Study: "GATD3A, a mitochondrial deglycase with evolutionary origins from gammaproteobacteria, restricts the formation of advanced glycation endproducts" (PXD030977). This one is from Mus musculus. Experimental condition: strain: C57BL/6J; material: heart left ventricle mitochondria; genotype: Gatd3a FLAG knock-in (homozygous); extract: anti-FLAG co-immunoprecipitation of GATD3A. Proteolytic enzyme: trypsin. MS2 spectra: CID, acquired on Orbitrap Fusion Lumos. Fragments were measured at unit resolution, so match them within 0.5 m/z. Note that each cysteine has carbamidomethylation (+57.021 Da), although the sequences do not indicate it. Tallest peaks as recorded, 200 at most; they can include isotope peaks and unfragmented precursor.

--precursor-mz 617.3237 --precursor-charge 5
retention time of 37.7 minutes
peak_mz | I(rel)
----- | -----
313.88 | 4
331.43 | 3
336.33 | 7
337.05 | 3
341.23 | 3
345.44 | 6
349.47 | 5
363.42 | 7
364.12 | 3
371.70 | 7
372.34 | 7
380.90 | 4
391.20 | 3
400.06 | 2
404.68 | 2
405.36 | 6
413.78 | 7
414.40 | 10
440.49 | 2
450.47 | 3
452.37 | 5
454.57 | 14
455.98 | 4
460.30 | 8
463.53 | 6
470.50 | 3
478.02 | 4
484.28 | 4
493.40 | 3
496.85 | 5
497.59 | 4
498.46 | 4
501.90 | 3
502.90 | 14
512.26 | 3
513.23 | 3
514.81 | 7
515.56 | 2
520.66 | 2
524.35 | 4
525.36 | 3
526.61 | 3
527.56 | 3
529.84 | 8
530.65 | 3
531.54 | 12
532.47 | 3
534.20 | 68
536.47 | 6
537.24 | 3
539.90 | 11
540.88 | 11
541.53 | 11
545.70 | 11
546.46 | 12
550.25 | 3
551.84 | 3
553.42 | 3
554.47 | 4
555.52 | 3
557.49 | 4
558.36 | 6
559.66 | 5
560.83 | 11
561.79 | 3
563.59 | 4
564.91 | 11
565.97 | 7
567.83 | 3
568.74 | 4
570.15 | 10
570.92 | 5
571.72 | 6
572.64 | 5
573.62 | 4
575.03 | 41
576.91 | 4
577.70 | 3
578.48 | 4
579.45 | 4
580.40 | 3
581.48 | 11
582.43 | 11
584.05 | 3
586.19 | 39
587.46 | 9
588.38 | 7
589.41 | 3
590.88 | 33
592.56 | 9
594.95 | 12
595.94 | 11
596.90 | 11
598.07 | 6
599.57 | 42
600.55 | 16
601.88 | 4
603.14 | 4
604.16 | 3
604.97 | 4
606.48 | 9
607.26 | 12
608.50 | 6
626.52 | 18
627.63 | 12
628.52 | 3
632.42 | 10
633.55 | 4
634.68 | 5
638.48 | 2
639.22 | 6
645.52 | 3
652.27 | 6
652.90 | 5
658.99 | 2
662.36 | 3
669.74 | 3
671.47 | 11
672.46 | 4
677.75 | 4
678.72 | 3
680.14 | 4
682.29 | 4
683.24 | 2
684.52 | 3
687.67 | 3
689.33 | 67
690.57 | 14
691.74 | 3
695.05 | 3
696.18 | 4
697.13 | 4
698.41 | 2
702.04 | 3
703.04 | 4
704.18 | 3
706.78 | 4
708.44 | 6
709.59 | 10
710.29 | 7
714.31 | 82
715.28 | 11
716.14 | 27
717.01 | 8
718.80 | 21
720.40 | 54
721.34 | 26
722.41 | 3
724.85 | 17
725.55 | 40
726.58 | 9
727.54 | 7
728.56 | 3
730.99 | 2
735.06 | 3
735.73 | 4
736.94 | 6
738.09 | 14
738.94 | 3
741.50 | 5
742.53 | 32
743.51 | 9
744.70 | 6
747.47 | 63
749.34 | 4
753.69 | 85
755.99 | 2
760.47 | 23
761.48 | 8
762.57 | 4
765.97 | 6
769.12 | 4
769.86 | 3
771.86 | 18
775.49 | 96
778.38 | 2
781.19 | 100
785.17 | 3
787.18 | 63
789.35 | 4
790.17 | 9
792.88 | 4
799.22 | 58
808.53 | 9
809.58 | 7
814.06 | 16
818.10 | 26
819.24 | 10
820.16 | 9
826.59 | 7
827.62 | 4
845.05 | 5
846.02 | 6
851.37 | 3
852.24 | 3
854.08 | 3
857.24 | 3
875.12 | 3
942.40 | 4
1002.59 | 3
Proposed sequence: VIKGVEVTVGHEQEEGGKWPYAGTAEAIK (confidence 0.99)
Modified residues: none; Molecular formula: C138H216N36O44; Calculated monoisotopic mass: 3081.5771 Da; Precursor mass error: +1.6 ppm; Explained intensity: 27%; Bond coverage: 11 of 28; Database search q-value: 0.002; Precursor neutral mass: 3081.582 Da; Stretches of unproven order: V1-E6, G10-E14, G16-Y21, E26-K29
Peak assignments: y4 = 460.30; y5 = 531.54; y6 = 632.42; y7 = 689.33; y8 = 760.47; y14++ = 724.85; y20+++ = 720.40; y22+++ = 787.18; b6 = 626.52; b7 = 725.55; b8 = 826.59; b14++ = 753.69; b21+++ = 775.49; y7-H2O = 671.47; b8-H2O = 808.53; b15++ or b23+++ = 818.10; y5 isotope = 532.47; y6 isotope = 633.55; b7 isotope = 726.58; y8 isotope = 761.48; b8 isotope = 827.62